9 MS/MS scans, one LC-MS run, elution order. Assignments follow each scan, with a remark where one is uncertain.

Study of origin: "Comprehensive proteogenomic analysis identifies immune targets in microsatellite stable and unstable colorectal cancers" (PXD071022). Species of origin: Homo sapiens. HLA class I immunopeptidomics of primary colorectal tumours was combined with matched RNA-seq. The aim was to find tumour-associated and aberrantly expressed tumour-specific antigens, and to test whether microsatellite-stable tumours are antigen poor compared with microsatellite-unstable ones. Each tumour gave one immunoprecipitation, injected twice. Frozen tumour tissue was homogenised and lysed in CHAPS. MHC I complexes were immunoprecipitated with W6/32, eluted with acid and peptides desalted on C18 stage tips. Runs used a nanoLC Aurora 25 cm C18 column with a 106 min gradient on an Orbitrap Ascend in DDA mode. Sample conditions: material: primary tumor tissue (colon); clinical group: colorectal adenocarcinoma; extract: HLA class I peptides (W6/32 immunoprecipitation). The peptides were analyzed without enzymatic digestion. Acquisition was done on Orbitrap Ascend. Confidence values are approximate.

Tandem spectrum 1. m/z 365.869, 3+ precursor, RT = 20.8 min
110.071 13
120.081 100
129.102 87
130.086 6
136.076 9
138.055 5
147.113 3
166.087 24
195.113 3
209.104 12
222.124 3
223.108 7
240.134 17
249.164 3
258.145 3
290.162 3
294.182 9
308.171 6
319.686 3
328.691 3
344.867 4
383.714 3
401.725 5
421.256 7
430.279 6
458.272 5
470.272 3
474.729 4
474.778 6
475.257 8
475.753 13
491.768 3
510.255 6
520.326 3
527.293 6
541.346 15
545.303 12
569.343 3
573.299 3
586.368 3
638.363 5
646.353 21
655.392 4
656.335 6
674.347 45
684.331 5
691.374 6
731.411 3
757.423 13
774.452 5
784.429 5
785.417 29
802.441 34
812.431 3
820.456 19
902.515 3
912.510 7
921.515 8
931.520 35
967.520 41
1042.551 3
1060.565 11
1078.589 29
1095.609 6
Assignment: unidentified

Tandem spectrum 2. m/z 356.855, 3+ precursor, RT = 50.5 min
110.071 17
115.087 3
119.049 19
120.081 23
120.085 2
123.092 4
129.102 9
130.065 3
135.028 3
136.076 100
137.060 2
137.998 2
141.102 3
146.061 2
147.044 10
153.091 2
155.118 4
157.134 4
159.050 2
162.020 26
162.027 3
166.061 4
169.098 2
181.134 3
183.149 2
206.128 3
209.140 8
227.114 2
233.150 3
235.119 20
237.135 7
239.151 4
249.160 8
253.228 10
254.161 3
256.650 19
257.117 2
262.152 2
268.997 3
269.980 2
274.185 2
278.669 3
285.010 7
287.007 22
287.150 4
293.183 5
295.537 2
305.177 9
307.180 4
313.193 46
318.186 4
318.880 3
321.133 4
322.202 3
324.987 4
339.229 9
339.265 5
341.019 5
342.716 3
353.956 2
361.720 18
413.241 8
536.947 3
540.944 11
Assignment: no confident match

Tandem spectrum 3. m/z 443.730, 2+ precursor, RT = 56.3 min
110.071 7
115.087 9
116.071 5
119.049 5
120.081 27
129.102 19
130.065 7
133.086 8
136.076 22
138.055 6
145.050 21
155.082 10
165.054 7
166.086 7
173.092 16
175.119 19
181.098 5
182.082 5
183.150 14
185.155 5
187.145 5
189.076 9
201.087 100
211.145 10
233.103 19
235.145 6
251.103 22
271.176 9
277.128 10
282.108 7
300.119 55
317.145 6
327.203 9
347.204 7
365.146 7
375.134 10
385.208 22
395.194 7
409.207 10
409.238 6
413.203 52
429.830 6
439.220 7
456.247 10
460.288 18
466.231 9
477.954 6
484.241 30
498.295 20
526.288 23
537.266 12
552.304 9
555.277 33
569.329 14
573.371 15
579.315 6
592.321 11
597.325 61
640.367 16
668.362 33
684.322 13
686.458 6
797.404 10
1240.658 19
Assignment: LPSDIAAEA
Assignment confidence: fairly confident
Next best: -
Fragment assignments:
110.071 7 none
115.087 9 none
116.071 5 none
119.049 5 none
120.081 27 none
129.102 19 none
130.065 7 none
133.086 8 none
136.076 22 none
138.055 6 none
145.050 21 none
155.082 10 none
165.054 7 none
166.086 7 none
173.092 16 none
175.119 19 none
181.098 5 none
182.082 5 none
183.150 14 a_2
185.155 5 none
187.145 5 none
189.076 9 none
201.087 100 y_2-18
211.145 10 b_2
233.103 19 none
235.145 6 none
251.103 22 none
271.176 9 none
277.128 10 none
282.108 7 PSD-18 internal
300.119 55 PSD internal
317.145 6 none
327.203 9 none
347.204 7 none
365.146 7 none
375.134 10 none
385.208 22 a_4
395.194 7 b_4-18
409.207 10 none
409.238 6 none
413.203 52 b_4
429.830 6 none
439.220 7 none
456.247 10 y_5-18
460.288 18 none
466.231 9 none
477.954 6 none
484.241 30 PSDIA internal
498.295 20 a_5
526.288 23 b_5
537.266 12 none
552.304 9 none
555.277 33 PSDIAA internal
569.329 14 a_6
573.371 15 none
579.315 6 b_6-18
592.321 11 none
597.325 61 b_6
640.367 16 a_7
668.362 33 b_7
684.322 13 none
686.458 6 none
797.404 10 b_8
1240.658 19 none

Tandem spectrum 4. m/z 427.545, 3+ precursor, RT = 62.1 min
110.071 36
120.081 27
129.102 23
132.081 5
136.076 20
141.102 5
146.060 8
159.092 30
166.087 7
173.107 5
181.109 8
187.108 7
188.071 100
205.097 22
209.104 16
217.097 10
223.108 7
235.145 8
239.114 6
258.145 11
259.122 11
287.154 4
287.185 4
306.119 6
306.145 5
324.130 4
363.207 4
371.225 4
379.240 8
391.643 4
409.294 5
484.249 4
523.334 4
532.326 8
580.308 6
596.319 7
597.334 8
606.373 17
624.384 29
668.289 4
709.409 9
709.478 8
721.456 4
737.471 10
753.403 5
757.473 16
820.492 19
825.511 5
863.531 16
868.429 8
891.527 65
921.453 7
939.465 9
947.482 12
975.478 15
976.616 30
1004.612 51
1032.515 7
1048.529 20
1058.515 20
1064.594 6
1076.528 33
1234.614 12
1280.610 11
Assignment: HADGKRYFTW
Assignment confidence: fairly confident
Next best: -
Fragment assignments:
110.071 36 H immonium
120.081 27 F immonium
129.102 23 none
132.081 5 none
136.076 20 Y immonium
141.102 5 none
146.060 8 none
159.092 30 W immonium
166.087 7 none
173.107 5 none
181.109 8 a_2
187.108 7 none
188.071 100 none
205.097 22 y_1
209.104 16 b_2
217.097 10 none
223.108 7 none
235.145 8 none
239.114 6 none
258.145 11 none
259.122 11 none
287.154 4 none
287.185 4 none
306.119 6 b_3-18
306.145 5 y_2
324.130 4 b_3
363.207 4 none
371.225 4 none
379.240 8 none
391.643 4 none
409.294 5 none
484.249 4 none
523.334 4 none
532.326 8 none
580.308 6 none
596.319 7 none
597.334 8 none
606.373 17 none
624.384 29 none
668.289 4 none
709.409 9 none
709.478 8 none
721.456 4 none
737.471 10 none
753.403 5 none
757.473 16 none
820.492 19 none
825.511 5 none
863.531 16 none
868.429 8 none
891.527 65 none
921.453 7 none
939.465 9 none
947.482 12 a_8
975.478 15 b_8
976.616 30 none
1004.612 51 none
1032.515 7 none
1048.529 20 a_9
1058.515 20 b_9-18
1064.594 6 none
1076.528 33 b_9
1234.614 12 none
1280.610 11 precursor

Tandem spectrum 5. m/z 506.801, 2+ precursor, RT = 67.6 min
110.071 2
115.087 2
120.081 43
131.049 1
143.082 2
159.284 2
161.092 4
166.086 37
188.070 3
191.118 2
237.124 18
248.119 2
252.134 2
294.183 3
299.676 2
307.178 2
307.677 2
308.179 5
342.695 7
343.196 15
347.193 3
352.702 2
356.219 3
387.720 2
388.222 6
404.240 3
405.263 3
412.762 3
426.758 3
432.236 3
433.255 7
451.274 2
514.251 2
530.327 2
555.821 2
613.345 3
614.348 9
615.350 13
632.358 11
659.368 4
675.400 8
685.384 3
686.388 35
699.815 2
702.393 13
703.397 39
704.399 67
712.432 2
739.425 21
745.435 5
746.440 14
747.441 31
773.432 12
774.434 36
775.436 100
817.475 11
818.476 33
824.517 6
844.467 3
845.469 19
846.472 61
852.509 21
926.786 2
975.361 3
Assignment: unidentified

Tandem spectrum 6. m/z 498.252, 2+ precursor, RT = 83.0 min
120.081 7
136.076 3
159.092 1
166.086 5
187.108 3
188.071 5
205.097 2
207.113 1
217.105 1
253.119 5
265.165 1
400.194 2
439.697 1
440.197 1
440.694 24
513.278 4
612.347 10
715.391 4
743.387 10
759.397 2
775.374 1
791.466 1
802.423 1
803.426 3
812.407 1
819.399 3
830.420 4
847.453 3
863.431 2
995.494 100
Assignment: GRADLVMSF
Assignment confidence: fairly confident
Next best: -
Fragment assignments:
120.081 7 F immonium
136.076 3 none
159.092 1 none
166.086 5 y_1
187.108 3 none
188.071 5 none
205.097 2 none
207.113 1 none
217.105 1 none
253.119 5 y_2
265.165 1 none
400.194 2 b_4
439.697 1 none
440.197 1 none
440.694 24 none
513.278 4 b_5
612.347 10 b_6
715.391 4 a_7
743.387 10 b_7
759.397 2 none
775.374 1 none
791.466 1 none
802.423 1 a_8
803.426 3 none
812.407 1 b_8-18
819.399 3 none
830.420 4 b_8
847.453 3 none
863.431 2 none
995.494 100 precursor

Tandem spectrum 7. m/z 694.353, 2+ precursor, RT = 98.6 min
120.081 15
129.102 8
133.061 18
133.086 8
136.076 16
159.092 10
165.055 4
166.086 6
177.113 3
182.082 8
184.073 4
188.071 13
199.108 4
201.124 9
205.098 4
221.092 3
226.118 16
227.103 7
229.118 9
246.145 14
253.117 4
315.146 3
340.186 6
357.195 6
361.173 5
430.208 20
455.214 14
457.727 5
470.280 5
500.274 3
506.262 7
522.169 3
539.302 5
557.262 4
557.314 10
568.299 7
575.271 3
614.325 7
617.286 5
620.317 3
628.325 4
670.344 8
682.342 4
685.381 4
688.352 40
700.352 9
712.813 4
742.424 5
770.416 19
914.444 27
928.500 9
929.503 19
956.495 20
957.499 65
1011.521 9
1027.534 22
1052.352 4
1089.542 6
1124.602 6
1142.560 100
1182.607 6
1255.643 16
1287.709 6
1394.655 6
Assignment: MPKISMPEIDLN
Assignment confidence: confident
Next best: -
Fragment assignments:
120.081 15 none
129.102 8 none
133.061 18 y_1
133.086 8 none
136.076 16 none
159.092 10 none
165.055 4 none
166.086 6 none
177.113 3 none
182.082 8 none
184.073 4 none
188.071 13 none
199.108 4 PE-28 internal
201.124 9 IS internal
205.098 4 none
221.092 3 none
226.118 16 none
227.103 7 PE internal
229.118 9 y_2-17
246.145 14 y_2
253.117 4 none
315.146 3 none
340.186 6 PEI internal
357.195 6 b_3
361.173 5 y_3
430.208 20 none
455.214 14 PEID internal
457.727 5 b_8^2+
470.280 5 b_4
500.274 3 none
506.262 7 none
522.169 3 none
539.302 5 b_5-18
557.262 4 none
557.314 10 b_5
568.299 7 PEIDL internal
575.271 3 none
614.325 7 none
617.286 5 none
620.317 3 y_11-17^2+
628.325 4 b_11^2+
670.344 8 b_6-18
682.342 4 y_6-18
685.381 4 none
688.352 40 b_6
700.352 9 y_6
712.813 4 none
742.424 5 none
770.416 19 none
914.444 27 b_8
928.500 9 none
929.503 19 none
956.495 20 none
957.499 65 none
1011.521 9 none
1027.534 22 b_9
1052.352 4 none
1089.542 6 none
1124.602 6 none
1142.560 100 b_10
1182.607 6 none
1255.643 16 b_11
1287.709 6 none
1394.655 6 none

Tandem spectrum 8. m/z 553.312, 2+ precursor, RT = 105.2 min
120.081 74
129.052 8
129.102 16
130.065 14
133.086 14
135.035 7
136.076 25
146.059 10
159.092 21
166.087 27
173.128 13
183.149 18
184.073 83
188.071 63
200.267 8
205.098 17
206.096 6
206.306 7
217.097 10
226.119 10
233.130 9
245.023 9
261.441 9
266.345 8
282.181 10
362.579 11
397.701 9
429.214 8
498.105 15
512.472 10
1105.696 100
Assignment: none found

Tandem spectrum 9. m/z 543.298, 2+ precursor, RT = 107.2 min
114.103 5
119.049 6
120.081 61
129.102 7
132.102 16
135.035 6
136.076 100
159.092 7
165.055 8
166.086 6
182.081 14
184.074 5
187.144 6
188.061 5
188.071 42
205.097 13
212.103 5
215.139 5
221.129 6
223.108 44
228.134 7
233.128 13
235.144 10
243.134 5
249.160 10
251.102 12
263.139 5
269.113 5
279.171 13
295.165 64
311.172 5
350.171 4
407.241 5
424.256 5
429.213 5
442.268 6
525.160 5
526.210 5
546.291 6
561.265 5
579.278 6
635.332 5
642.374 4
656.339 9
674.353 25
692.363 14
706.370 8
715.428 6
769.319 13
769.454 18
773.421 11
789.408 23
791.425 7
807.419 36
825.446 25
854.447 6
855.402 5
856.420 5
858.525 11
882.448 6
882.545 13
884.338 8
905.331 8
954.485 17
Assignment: SYVQTLVYI
Assignment confidence: fairly confident
Next best: -
Fragment assignments:
114.103 5 none
119.049 6 none
120.081 61 none
129.102 7 none
132.102 16 y_1
135.035 6 none
136.076 100 Y immonium
159.092 7 none
165.055 8 none
166.086 6 none
182.081 14 none
184.074 5 none
187.144 6 none
188.061 5 none
188.071 42 none
205.097 13 none
212.103 5 none
215.139 5 none
221.129 6 none
223.108 44 a_2
228.134 7 none
233.128 13 none
235.144 10 none
243.134 5 none
249.160 10 none
251.102 12 b_2
263.139 5 none
269.113 5 none
279.171 13 none
295.165 64 y_2
311.172 5 none
350.171 4 b_3
407.241 5 none
424.256 5 none
429.213 5 none
442.268 6 VQTL internal
525.160 5 none
526.210 5 none
546.291 6 none
561.265 5 b_5-18
579.278 6 b_5
635.332 5 none
642.374 4 none
656.339 9 none
674.353 25 b_6-18
692.363 14 b_6
706.370 8 none
715.428 6 none
769.319 13 none
769.454 18 none
773.421 11 b_7-18
789.408 23 none
791.425 7 b_7
807.419 36 none
825.446 25 none
854.447 6 none
855.402 5 none
856.420 5 none
858.525 11 none
882.448 6 none
882.545 13 none
884.338 8 none
905.331 8 none
954.485 17 b_8